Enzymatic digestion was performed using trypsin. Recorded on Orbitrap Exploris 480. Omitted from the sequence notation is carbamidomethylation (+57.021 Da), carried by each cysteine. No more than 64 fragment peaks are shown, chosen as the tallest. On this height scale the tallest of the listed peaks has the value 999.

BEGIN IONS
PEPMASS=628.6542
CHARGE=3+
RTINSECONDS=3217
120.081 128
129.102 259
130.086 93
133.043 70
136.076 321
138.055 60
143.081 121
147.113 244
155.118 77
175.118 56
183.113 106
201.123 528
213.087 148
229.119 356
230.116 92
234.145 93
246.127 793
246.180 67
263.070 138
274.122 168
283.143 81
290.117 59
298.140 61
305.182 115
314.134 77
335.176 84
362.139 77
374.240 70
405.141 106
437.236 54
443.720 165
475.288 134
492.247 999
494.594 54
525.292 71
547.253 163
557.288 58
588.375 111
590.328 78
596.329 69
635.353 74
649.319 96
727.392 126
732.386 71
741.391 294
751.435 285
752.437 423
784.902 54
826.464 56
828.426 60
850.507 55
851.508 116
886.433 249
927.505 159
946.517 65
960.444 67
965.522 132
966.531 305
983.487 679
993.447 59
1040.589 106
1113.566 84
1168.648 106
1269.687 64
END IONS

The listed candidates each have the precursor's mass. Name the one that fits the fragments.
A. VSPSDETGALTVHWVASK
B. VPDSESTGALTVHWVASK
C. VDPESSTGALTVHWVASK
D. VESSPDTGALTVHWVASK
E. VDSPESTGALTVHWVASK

D
Matched fragment ions of the b and y series: 11 for A, 11 for B, 11 for C, 15 for D and 11 for E.

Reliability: confident, 99%
Matched peaks:
* 147.113 = y1
* 234.145 = y2
* 305.182 = y3
* 590.328 = y5
* 727.392 = y6
* 826.464 = y7
* 927.505 = y8
* 1040.589 = y9
* 1168.648 = y11
* 1269.687 = y12
* 635.353 = y12^2
* 741.391 = y14^2
* 784.902 = y15^2
* 828.426 = y16^2
* 229.119 = b2
* 129.102 = y1-H2O
* 130.086 = y1-NH3
* 732.386 = y14-H2O^2
* 298.140 = b3-H2O
* 201.123 = a2
* 230.116 = TGA internal
* 314.134 = PDT internal
Probable co-eluting peptide: AAM[Oxidation]DVYLTQVK (2+), giving b2 143.081, y2 246.180, b3 290.117, y3 374.240, y4 475.288, y5 588.375, y6 751.435, y7 850.507